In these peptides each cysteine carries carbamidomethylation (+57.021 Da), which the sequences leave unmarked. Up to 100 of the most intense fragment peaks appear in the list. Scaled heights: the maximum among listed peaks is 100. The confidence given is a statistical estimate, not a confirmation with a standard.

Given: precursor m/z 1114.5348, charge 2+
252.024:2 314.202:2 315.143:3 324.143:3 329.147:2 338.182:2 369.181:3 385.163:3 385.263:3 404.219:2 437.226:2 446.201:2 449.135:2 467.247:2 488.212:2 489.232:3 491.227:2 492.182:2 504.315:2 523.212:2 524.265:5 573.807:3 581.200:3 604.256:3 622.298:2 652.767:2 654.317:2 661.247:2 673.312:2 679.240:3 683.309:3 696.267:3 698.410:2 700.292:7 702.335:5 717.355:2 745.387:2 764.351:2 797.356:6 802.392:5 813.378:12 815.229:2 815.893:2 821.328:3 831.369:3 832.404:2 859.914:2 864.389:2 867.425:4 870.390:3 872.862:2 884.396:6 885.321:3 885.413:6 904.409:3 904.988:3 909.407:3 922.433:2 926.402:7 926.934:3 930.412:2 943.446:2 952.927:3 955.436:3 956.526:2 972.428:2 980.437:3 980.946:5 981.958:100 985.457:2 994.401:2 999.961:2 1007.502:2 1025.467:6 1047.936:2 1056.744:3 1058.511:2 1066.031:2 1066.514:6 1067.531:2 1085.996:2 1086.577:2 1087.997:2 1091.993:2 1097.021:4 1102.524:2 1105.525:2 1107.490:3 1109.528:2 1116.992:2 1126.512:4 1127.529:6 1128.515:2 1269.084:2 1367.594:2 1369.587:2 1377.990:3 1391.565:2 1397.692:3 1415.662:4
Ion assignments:
mz,ion
338.182,y2
489.232,b4
524.265,y3
604.256,b5
700.292,b6-18
797.356,y6
813.378,b7-18
885.413,b8-17
926.402,y7
943.446,y16-17^2+
972.428,b9-17
1025.467,y8
1102.524,b10
1105.525,precursor-18^2+
1126.512,y9
1397.692,y12
Possible sequences:
1. EPVYDNIASITVEGSEWYR: 0.99
PTMs: none | Calculated mass: 2227.0433 Da | Precursor mass error: +5.3 ppm | Cleavages seen: 9 of 18 | Source protein: Beta-xylanase (Cthe_2590, A3DIL1) | Species: Acetivibrio thermocellus

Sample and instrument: The sample comes from Acetivibrio thermocellus DSM 2360. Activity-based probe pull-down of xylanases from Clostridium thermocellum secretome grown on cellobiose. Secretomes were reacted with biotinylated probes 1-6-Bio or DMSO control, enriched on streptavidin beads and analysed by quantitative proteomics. Sample conditions: strain: DSM 2360; material: secretome; medium: MTC medium with cellobiose. Digested with trypsin. Acquisition instrument: timsTOF HT.